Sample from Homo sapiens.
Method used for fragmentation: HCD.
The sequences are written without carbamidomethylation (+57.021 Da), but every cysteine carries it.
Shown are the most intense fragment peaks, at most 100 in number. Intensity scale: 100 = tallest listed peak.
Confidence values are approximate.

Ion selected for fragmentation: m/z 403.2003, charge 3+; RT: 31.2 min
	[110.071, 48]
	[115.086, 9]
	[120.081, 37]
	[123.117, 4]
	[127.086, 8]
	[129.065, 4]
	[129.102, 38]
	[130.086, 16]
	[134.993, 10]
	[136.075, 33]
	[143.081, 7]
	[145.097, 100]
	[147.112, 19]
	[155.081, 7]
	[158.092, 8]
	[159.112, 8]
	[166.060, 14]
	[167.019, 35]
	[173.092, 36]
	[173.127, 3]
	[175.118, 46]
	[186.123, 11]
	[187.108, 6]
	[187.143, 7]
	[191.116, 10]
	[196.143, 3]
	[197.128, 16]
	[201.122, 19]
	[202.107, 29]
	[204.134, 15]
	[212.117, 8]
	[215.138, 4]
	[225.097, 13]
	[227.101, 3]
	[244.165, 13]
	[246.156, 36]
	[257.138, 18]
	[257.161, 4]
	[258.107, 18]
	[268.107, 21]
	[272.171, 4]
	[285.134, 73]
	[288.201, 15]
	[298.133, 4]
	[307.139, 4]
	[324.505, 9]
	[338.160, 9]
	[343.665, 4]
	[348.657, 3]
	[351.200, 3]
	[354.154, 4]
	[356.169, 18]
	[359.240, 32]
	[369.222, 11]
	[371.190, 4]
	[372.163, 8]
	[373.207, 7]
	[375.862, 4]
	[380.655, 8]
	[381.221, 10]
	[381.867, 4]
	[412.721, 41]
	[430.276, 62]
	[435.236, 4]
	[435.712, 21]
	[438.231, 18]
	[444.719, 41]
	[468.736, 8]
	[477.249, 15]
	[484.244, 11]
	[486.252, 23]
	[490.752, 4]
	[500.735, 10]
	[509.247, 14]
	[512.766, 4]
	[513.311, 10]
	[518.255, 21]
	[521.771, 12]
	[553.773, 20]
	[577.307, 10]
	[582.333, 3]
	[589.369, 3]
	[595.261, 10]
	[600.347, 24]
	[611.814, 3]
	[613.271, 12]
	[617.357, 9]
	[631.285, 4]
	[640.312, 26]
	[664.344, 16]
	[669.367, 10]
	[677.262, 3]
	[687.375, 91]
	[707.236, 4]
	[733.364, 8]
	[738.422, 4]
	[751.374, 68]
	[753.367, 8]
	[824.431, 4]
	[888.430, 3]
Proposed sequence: TAFHSSM[+15.9949]ALAR (prob. 99%)
Elemental formula: C51H82N16O16S
Calculated monoisotopic mass: 1206.5815 Da
Explained intensity: 61%
Protein's organism: Homo sapiens
Stretches of unproven order: none
Fragment matches: imm(H) = 110.071, imm(F) = 120.081, a2 = 145.097, b2-H2O = 155.081, y1-NH3 = 158.092, b2 = 173.092, y1 = 175.118, int(HS) = 225.097, y2 = 246.156, int(FH-CO) = 257.138, int(FH) = 285.134, b6-H2O++ = 307.139, int(FHS-H2O) = 354.154, int(AFH) = 356.169, y3 = 359.240, int(FHS) = 372.163, b7-H2O++ = 380.655, precursor-CH4SO+++ = 381.867, y8-CH4SO++ = 412.721, y4 = 430.276, y8-H2O++ = 435.712, y8++ = 444.719, y9-CH4SO++ = 486.252, y9-H2O++ = 509.247, y5-CH4SO = 513.311, y9++ = 518.255, y10-CH4SO++ = 521.771, y10++ = 553.773, y5 = 577.307, y6-CH4SO = 600.347, b6-H2O = 613.271, b6 = 631.285, y6 = 664.344, y7-CH4SO = 687.375, y7-H2O = 733.364, y7 = 751.374, y8-CH4SO = 824.431, y8 = 888.430